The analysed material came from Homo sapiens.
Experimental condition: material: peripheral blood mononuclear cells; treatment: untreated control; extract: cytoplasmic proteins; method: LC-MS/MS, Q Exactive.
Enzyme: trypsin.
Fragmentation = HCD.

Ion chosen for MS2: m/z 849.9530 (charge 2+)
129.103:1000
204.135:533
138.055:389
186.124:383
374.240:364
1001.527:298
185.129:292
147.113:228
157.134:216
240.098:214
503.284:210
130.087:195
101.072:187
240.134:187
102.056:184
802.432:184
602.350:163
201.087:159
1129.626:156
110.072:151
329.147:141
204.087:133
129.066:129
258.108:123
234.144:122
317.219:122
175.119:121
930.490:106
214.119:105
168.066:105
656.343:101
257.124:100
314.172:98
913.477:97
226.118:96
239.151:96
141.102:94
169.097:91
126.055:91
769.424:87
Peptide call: IAEQQKAQAEVEGLGK - 99%
Modifications: none
Theoretical neutral mass: 1697.8948 Da
Error: -2.0 ppm
Bonds covered: 12 of 15
Source protein: Plectin (PLEC, Q15149)
Residues: 1160-1175
Neutral mass: 1697.891 Da
Order not shown by the fragments: I1-A2, A9-E10
Annotation: 101.072 -> imm(Q) | 102.056 -> imm(E) | 129.103 -> y1-18 | 130.087 -> y1-17 | 147.113 -> y1 | 157.134 -> a2 | 185.129 -> b2 | 186.124 -> y2-18 | 201.087 -> int. AE | 204.135 -> y2 | 240.098 -> int. EQ-18 | 257.124 -> int. QQ | 258.108 -> int. EQ | 314.172 -> b3 | 317.219 -> y3 | 329.147 -> int. AEQ | 374.240 -> y4 | 503.284 -> y5 | 602.350 -> y6 | 769.424 -> b7 | 802.432 -> y8 | 930.490 -> y9 | 1001.527 -> y10 | 1129.626 -> y11